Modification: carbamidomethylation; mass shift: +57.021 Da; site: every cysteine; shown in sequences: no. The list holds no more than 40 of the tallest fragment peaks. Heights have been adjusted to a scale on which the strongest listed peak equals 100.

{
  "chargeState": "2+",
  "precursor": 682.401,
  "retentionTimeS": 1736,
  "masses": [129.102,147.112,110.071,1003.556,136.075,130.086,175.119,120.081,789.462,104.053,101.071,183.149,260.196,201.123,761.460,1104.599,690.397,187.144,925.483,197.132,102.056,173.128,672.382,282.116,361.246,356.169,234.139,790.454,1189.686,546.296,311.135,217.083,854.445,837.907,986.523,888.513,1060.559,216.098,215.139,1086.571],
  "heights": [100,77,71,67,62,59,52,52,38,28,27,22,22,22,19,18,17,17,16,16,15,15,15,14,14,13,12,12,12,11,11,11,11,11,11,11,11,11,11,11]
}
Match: RLGYISVVDTLK (99%)
Modified residues: none
Theoretical neutral mass: 1362.7871 Da
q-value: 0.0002
Marked peaks: [(147.11, "y1"), (260.20, "y2"), (361.25, "y3"), (690.40, "b6"), (789.46, "b7"), (888.51, "b8"), (1003.56, "b9"), (1104.60, "b10"), (129.10, "y1-H2O"), (130.09, "y1-NH3"), (1189.69, "y11-H2O"), (672.38, "b6-H2O"), (986.52, "b9-NH3"), (761.46, "a7"), (173.13, "internal-IS-CO"), (187.14, "internal-TL-CO"), (201.12, "internal-IS"), (215.14, "internal-TL"), (217.08, "internal-DT"), (136.08, "imm Y")]

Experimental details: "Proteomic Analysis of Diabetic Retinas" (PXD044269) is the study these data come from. The sample derives from Mus musculus. The study asks how diabetes changes the retinal proteome and O-glycoproteome in mice. Retinas from streptozotocin-induced diabetic and vehicle-treated control mice were taken 12 weeks after injection and analysed by global GeLC-MS/MS proteomics, with a separate O-glycan enriched workflow. Sample conditions: strain: C57BL/6J; material: retina; extract: global proteome (no glycan enrichment). Digestion: trypsin. How were the spectra acquired? On LTQ Orbitrap Velos, using HCD.